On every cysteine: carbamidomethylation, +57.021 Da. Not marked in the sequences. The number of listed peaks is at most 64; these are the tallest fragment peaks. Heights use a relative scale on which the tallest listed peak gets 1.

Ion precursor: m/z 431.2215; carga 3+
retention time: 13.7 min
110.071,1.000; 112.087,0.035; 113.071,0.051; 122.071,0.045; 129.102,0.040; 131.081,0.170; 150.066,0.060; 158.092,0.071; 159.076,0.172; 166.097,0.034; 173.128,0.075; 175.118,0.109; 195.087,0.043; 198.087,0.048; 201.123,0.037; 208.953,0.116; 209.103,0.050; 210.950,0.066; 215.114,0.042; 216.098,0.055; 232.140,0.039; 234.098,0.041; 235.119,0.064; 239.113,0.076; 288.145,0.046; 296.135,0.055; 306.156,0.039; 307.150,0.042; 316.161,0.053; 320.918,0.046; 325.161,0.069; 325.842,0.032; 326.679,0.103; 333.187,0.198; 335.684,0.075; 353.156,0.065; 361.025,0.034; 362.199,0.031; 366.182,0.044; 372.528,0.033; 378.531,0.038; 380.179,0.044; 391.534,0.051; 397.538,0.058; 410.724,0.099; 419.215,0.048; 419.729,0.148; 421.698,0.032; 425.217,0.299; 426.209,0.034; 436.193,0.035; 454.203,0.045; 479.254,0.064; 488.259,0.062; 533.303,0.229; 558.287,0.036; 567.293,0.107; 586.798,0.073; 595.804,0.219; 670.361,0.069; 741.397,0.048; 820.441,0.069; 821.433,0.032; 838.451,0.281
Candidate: TGGTHPAHTVTGR, 99%
Monoisotopic mass: 1290.6429 Da; Mass error: -0.2 ppm; Intensity explained: 83%; Bonds covered: 11 of 12; Observed mass: 1290.643 Da; Order taken from the database: T9-V10
Fragment ions: imm. H at 110.071, imm. R-NH3 at 112.087, a2 at 131.081, y1-NH3 at 158.092, b2 at 159.076, internal-TV-CO at 173.128, y1 at 175.118, b3-H2O at 198.087, internal-TV at 201.123, internal-AH at 209.103, y2-NH3 at 215.114, b3 at 216.098, y2 at 232.140, internal-HP at 235.119, internal-TH at 239.113, internal-GTH at 296.135, internal-HPA at 306.156, y3-NH3 at 316.161, y6-H2O²⁺ at 326.679, y3 at 333.187, y6²⁺ at 335.684, internal-GGTH at 353.156, y7-H2O²⁺ at 362.199, y11³⁺ at 378.531, b8²⁺ at 380.179, y12³⁺ at 397.538, y8-H2O²⁺ at 410.724, y8²⁺ at 419.729, b9-H2O²⁺ at 421.698, precursor-H2O³⁺ at 425.217, a5 at 426.209, b5-H2O at 436.193, b5 at 454.203, y9-H2O²⁺ at 479.254, y9²⁺ at 488.259, y5 at 533.303, y11-H2O²⁺ at 558.287, y11²⁺ at 567.293, y12-H2O²⁺ at 586.798, y12²⁺ at 595.804, y6 at 670.361, y7 at 741.397, y8-H2O at 820.441, y8 at 838.451

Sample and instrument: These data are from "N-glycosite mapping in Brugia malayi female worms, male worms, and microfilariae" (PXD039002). Derived from Brugia malayi. Experimental condition: material: whole worms; time: adult male; treatment: PNGase F deglycosylation in 18O water; extract: total tryptic peptides (no enrichment). The peptides result from digestion with trypsin. Instrument | Q Exactive.